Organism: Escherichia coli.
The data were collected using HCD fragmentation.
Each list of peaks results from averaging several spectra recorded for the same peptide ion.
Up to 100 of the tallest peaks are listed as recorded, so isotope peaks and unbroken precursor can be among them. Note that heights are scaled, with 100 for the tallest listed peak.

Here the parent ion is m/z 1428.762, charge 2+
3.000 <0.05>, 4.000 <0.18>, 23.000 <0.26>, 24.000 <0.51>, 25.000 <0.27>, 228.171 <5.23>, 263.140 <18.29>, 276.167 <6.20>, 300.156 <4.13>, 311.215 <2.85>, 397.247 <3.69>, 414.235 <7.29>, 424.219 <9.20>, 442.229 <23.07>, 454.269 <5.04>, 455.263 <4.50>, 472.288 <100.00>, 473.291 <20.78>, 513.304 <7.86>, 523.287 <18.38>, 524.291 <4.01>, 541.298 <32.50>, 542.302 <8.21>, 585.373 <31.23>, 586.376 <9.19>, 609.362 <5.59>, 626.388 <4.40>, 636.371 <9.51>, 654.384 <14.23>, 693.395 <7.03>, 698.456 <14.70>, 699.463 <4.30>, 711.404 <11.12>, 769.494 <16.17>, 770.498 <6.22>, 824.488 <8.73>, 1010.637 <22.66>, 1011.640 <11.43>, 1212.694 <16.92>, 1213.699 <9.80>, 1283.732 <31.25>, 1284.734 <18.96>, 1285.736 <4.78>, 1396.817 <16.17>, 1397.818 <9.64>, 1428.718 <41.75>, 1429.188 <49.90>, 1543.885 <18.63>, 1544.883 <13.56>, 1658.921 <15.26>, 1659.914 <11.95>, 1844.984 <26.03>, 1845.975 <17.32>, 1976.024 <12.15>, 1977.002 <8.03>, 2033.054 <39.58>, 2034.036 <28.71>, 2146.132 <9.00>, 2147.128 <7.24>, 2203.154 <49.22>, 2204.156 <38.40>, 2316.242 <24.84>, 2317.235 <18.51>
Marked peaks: 276.167: y2 | 472.288: y4 | 585.373: y5 | 698.456: y6 | 769.494: y7 | 1010.637: y9 | 1212.694: y11 | 1283.732: y12 | 1396.817: y13 | 1543.885: y14 | 1658.921: y15 | 1844.984: y17 | 1976.024: y18 | 2033.054: y19 | 2146.132: y20 | 2203.154: y21 | 2316.242: y22 | 442.229: b5 | 541.298: b6 | 654.384: b7 | 711.404: b8 | 824.488: b9 | 455.263: y4-NH3 | 424.219: b5-H2O | 523.287: b6-H2O | 636.371: b7-H2O | 693.395: b8-H2O | 414.235: a5 | 513.304: a6 | 626.388: a7 | 397.247: int SPLV | 473.291: y4 isotope | 524.291: b6-H2O isotope | 542.302: b6 isotope | 586.376: y5 isotope | 699.463: y6 isotope | 770.498: y7 isotope | 1011.640: y9 isotope | 1213.699: y11 isotope | 1284.734: y12 isotope | 1285.736: y12 2nd isotope | 1397.818: y13 isotope | 1544.883: y14 isotope | 1659.914: y15 isotope | 1845.975: y17 isotope | 1977.002: y18 isotope | 2034.036: y19 isotope | 2147.128: y20 isotope | 2204.156: y21 isotope | 2317.235: y22 isotope
Best hit: SGSPLVIGLGMGEN[Deamidated]FIASDQLALLPVTR (99%)
Modified residues: deamidation on N14
Elemental formula: C127H210N32O40S
Calculated mass: 2855.5103 Da
From protein: Glutamine--fructose-6-phosphate aminotransferase [isomerizing] (glmS, P17169)
Residues whose order the peaks leave open: S1-L5, G12-E13, S18-D19, Q20-L21, P25-V26, T27-R28